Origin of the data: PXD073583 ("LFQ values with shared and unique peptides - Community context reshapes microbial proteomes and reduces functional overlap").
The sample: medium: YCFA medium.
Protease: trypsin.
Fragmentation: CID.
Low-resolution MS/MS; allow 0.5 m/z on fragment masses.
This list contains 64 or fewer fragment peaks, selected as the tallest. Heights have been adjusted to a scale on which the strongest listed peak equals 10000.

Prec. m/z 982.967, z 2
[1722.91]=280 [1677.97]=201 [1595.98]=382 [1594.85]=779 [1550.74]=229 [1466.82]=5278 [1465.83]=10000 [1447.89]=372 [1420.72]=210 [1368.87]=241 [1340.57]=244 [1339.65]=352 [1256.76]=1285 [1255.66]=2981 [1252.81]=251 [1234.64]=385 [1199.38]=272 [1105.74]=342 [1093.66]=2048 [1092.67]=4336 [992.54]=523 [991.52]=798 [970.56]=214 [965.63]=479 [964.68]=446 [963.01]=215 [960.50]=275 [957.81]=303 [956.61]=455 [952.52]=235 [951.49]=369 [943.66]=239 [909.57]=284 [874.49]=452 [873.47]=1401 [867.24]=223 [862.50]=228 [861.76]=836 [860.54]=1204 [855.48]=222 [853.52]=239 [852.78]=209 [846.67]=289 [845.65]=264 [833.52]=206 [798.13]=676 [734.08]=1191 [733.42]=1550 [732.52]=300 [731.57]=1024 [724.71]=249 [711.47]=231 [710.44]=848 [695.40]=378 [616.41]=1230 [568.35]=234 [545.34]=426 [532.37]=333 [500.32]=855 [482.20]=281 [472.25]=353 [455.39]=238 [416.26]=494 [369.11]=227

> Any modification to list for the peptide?
No modifications to list.

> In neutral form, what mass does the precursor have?
1963.919 Da, from (m/z − 1.00728) × 2.

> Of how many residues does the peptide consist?
18 residues in total.

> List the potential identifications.
LEGAEPLYTMEDAEGAIR
ID confidence: 99%
Also possible: none

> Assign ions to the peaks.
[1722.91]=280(y16) [1677.97]=201(n/a) [1595.98]=382(y14 iso1) [1594.85]=779(y14) [1550.74]=229(n/a) [1466.82]=5278(y13 iso1) [1465.83]=10000(y13) [1447.89]=372(y13-18) [1420.72]=210(b13) [1368.87]=241(y12) [1340.57]=244(n/a) [1339.65]=352(n/a) [1256.76]=1285(y11 iso1) [1255.66]=2981(y11) [1252.81]=251(n/a) [1234.64]=385(b11) [1199.38]=272(n/a) [1105.74]=342(b10) [1093.66]=2048(y10 iso1) [1092.67]=4336(y10) [992.54]=523(y9 iso1) [991.52]=798(y9) [970.56]=214(n/a) [965.63]=479(n/a) [964.68]=446(n/a) [963.01]=215(n/a) [960.50]=275(n/a) [957.81]=303(n/a) [956.61]=455(b9-18) [952.52]=235(n/a) [951.49]=369(n/a) [943.66]=239(n/a) [909.57]=284(n/a) [874.49]=452(b8 iso1) [873.47]=1401(b8) [867.24]=223(n/a) [862.50]=228(n/a) [861.76]=836(n/a) [860.54]=1204(y8) [855.48]=222(b8-18) [853.52]=239(n/a) [852.78]=209(n/a) [846.67]=289(n/a) [845.65]=264(a8) [833.52]=206(y15^2) [798.13]=676(y14^2) [734.08]=1191(n/a) [733.42]=1550(y13^2) [732.52]=300(y7 iso1) [731.57]=1024(y7) [724.71]=249(n/a) [711.47]=231(b7 iso1) [710.44]=848(b7) [695.40]=378(n/a) [616.41]=1230(y6) [568.35]=234(n/a) [545.34]=426(y5) [532.37]=333(n/a) [500.32]=855(b5) [482.20]=281(b5-18) [472.25]=353(a5) [455.39]=238(n/a) [416.26]=494(y4) [369.11]=227(n/a)

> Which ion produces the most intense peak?
Ion: y13. m/z: 1465.83. Corresponds to the last 13 residues (PLYTMEDAEGAIR), charge 1+.

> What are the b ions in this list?
b5, b7, b8, b10, b11 and b13.

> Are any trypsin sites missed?
No site was missed.

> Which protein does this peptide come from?
Metallo-beta-lactamase family protein (SAMN02745229_03008, A0A1M6ARH5, Butyrivibrio fibrisolvens), residues 117 to 134.